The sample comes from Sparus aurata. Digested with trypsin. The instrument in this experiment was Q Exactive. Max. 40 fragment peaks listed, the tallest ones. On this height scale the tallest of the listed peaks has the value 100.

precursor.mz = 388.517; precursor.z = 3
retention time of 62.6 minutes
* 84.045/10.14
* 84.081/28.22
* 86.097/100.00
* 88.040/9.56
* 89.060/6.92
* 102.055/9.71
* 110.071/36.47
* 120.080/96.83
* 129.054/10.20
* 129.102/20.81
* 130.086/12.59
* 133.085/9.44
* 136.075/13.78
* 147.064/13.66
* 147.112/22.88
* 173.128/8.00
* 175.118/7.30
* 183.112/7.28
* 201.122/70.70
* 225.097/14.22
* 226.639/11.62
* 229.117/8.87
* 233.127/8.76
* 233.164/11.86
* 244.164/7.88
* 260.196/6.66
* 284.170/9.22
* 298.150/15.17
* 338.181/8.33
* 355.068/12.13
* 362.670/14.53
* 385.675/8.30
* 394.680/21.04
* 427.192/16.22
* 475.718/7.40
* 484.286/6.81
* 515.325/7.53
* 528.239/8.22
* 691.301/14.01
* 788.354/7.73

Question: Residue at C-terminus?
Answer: Residue: lysine (K).

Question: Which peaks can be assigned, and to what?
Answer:
147.112	y(1) +K
284.170	y(2) +H
528.239	y(4) +DE
691.301	y(5) +Y
788.354	y(6) +P
394.680	y(6)++
229.117	b(2) +DL
129.102	y(1)-H2O
130.086	y(1)-NH3
385.675	y(6)-H2O++
88.040	a(1)
201.122	a(2)
84.045	immonium E-H2O
84.081	immonium K-NH3
86.097	immonium L/I
102.055	immonium E
110.071	immonium H
120.080	immonium F
136.075	immonium Y

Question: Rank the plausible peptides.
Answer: DLFPYDEHK
Certainty: confident

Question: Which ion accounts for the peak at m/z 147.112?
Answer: What appears at m/z 147.112 is y(1), namely the last residue (K), charge 1+.

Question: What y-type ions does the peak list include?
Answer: y1, y2, y4, y5 and y6.

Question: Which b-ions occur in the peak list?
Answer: b2.

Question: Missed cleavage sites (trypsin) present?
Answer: No missed sites.